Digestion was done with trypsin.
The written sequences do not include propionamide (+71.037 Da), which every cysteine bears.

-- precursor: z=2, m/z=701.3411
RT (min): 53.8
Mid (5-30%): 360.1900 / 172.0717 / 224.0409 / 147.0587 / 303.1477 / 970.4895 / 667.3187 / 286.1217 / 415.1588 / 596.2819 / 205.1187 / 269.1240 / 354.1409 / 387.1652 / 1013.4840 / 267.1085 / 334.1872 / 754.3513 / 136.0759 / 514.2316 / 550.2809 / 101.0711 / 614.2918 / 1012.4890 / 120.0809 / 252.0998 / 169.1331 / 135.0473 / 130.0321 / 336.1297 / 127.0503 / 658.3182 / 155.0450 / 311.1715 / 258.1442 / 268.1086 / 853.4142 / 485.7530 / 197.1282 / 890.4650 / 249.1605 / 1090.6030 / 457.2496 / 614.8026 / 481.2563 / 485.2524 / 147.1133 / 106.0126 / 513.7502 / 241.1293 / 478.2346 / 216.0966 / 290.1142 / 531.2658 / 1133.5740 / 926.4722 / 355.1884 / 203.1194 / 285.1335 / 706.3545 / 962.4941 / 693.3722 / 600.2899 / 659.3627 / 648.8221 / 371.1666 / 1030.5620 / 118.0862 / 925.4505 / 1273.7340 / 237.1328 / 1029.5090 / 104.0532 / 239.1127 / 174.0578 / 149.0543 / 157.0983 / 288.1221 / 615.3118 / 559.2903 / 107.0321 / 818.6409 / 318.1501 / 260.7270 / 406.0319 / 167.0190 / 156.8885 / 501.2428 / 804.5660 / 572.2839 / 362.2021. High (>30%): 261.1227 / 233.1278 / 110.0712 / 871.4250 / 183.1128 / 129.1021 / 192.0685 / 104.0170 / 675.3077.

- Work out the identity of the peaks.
  110.0712 imm. H | 118.0862 y1 | 120.0809 imm. F | 136.0759 imm. Y | 155.0450 b2-NH3 | 172.0717 b2 | 205.1187 y2 | 241.1293 a3 | 252.0998 b3-NH3 | 258.1442 y3-H2O | 269.1240 b3 | 334.1872 int. PVH | 360.1900 int. PYV | 415.1588 b4-NH3 | 481.2563 int. PVHF | 485.7530 y9^2 | 514.2316 b5-NH3 | 596.2819 int. PVHFD | 667.3187 int. PVHFDA | 675.3077 y6 | 693.3722 int. PYVPVH | 853.4142 y8-H2O | 871.4250 y8 | 970.4895 y9 | 1133.5740 y10

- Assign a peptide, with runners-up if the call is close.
  GNPYVPVHFDASV
Estimated confidence: confident, 99%
Could also be: none found